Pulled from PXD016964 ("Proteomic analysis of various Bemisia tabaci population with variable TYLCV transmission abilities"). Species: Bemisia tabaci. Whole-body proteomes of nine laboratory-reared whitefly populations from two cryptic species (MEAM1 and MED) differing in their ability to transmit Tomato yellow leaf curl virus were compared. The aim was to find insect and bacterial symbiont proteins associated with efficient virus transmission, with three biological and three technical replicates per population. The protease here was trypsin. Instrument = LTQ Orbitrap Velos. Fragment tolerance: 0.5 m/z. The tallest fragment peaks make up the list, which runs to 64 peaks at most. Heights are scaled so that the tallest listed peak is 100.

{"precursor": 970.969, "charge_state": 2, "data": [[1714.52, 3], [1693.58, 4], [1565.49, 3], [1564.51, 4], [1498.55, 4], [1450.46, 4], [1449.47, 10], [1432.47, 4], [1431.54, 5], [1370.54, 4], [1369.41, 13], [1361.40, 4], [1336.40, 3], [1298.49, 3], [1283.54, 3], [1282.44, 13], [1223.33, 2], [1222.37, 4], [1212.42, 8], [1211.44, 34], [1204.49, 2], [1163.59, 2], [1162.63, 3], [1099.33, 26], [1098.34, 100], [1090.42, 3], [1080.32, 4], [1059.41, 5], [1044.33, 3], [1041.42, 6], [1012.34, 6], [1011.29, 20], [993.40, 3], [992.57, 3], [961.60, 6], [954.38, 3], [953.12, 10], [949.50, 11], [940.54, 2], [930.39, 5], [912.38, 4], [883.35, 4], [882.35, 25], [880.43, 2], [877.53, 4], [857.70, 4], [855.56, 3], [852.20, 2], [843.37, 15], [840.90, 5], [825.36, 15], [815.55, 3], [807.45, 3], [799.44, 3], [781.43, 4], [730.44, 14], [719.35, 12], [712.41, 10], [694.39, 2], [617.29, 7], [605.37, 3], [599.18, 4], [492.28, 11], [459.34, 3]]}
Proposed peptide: ILTDESAISEYNIDETK (99%)
PTMs: none
Share of listed intensity explained: 81%
Protein match: UV excision repair protein RAD23 (BEMITA_LOCUS2867, A0A9P0A0U6)
Protein positions: 51-67
Species: Bemisia tabaci
Precursor neutral mass: 1939.923 Da
Peak identities: 1098.34 (y9), 1211.44 (y10), 1099.33 (y9 iso1), 882.35 (y7), 1011.29 (y8), 843.37 (b8), 825.36 (b8-H2O), 730.44 (b7), 1369.41 (y12), 1282.44 (y11), 719.35 (y6), 492.28 (y4), 1449.47 (b13), 712.41 (b7-H2O), 1212.42 (y10 iso1), 1012.34 (y8 iso1), 1041.42 (b10-H2O), 1059.41 (b10), 930.39 (b9), 1431.54 (b13-H2O), 883.35 (y7 iso1), 1450.46 (b13 iso1), 1080.32 (y9-H2O), 1222.37 (b11), 1370.54 (y12 iso1), 912.38 (b9-H2O), 1498.55 (y13), 1693.58 (b15), 1564.51 (b14), 993.40 (y8-H2O), 1283.54 (y11 iso1), 605.37 (y5), 1714.52 (y15), 807.45 (y14^2+), 1565.49 (b14 iso1), 1336.40 (b12), 1223.33 (b11 iso1), 1204.49 (b11-H2O)